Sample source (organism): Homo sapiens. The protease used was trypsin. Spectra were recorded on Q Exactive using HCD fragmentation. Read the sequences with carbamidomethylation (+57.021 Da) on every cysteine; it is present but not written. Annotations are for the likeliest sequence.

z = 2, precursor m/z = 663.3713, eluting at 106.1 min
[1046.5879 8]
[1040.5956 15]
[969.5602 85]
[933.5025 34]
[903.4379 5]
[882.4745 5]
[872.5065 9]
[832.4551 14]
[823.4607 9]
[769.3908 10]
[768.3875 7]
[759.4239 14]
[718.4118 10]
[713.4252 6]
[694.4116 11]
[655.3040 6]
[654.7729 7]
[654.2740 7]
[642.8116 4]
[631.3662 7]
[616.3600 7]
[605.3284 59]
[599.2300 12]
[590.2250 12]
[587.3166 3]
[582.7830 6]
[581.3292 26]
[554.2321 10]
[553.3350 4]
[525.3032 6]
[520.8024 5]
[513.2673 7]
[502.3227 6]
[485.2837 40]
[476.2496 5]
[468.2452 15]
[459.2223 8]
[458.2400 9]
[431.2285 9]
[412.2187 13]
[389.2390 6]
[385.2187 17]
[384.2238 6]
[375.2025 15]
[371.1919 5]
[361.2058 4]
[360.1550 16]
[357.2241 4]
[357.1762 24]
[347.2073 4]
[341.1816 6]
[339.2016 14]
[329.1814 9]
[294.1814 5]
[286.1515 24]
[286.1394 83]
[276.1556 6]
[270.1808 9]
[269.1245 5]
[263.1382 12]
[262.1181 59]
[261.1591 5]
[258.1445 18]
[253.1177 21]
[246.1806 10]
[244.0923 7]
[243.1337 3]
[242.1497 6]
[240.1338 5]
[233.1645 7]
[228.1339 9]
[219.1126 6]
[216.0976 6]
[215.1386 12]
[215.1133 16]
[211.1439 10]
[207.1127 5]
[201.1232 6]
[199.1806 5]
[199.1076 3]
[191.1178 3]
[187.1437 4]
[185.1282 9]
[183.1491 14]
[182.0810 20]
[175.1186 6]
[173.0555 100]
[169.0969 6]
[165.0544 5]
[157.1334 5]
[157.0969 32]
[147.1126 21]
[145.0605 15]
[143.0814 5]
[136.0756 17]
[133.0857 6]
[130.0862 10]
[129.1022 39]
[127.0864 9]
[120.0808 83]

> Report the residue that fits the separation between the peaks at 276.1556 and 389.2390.
They sit 113.0834 apart, and that matches leucine or isoleucine (L/I) (residue mass 113.0841).

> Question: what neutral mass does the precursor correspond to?
The neutral mass is 1324.728 Da, from (m/z − 1.00728) × 2.

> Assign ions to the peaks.
| m/z | ion |
|---|---|
| 147.11 | y1 |
| 276.16 | y2 |
| 389.24 | y3 |
| 502.32 | y4 |
| 631.37 | y5 |
| 759.42 | y6 |
| 872.51 | y7 |
| 969.56 | y8 |
| 485.28 | y8 2+ |
| 1040.60 | y9 |
| 520.80 | y9 2+ |
| 173.06 | b1 |
| 286.14 | b2 |
| 357.18 | b3 |
| 129.10 | y1-H2O |
| 130.09 | y1-NH3 |
| 145.06 | a1 |
| 258.14 | a2 |
| 329.18 | a3 |
| 339.20 | PLQ internal |
| 371.19 | LQE internal |
| 468.25 | PLQE internal |
| 581.33 | PLQEL internal |
| 694.41 | PLQELI internal |

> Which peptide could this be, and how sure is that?
[+43.0058]-ELAPLQELIEK - 90%

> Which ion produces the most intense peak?
m/z 173.0555 is assigned as b1, that is, the first residue (E), charge 1+.

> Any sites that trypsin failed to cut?
Missed sites: 0.

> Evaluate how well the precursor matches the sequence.
m/z (calc) = 663.3692; error = +3.2 ppm.